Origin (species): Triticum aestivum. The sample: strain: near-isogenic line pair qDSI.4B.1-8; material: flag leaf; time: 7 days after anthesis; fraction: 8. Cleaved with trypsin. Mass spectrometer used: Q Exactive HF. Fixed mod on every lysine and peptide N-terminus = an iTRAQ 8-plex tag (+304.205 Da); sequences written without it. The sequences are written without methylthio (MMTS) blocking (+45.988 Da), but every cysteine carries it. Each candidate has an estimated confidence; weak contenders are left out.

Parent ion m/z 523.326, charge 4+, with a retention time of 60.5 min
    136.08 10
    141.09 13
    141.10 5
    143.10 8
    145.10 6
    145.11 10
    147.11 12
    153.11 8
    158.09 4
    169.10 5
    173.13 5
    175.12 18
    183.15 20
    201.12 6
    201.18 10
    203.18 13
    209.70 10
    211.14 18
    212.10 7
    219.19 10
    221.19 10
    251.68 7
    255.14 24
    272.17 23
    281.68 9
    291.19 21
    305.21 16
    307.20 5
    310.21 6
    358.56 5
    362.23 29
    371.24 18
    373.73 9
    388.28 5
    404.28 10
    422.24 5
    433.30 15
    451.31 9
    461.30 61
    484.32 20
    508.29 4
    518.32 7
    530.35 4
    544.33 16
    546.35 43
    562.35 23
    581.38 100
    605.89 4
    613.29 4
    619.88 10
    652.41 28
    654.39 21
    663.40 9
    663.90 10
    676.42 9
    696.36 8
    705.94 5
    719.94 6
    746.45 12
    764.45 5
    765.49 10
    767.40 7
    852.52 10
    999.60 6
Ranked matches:
1. GVTPKFSLAPLVPR 99%
Chemical formula: C84[13C]14H164N24[15N]2O23
Theoretical neutral mass: 2089.2873 Da
Share of listed intensity explained: 70%
Precursor neutral mass: 2089.275 Da
Stretches of unproven order: P4-K5
Annotation:
141.10 int AP-CO
158.09 y1-NH3
169.10 int AP
173.13 int VT-CO
175.12 y1
183.15 int PL-CO
201.12 int VT
211.14 int PL
255.14 y2-NH3
272.17 y2
291.19 y5 2+
310.21 int PLV
362.23 b1
371.24 y3
433.30 a2
461.30 b2
484.32 y4
544.33 b3-H2O
546.35 b5 2+
562.35 b3
581.38 y5
619.88 b6 2+
652.41 y6
654.39 b7-H2O 2+
663.40 b7 2+
663.90 b7 2+ iso1
719.94 b8 2+
746.45 b9-H2O 2+
765.49 y7
852.52 y8
999.60 y9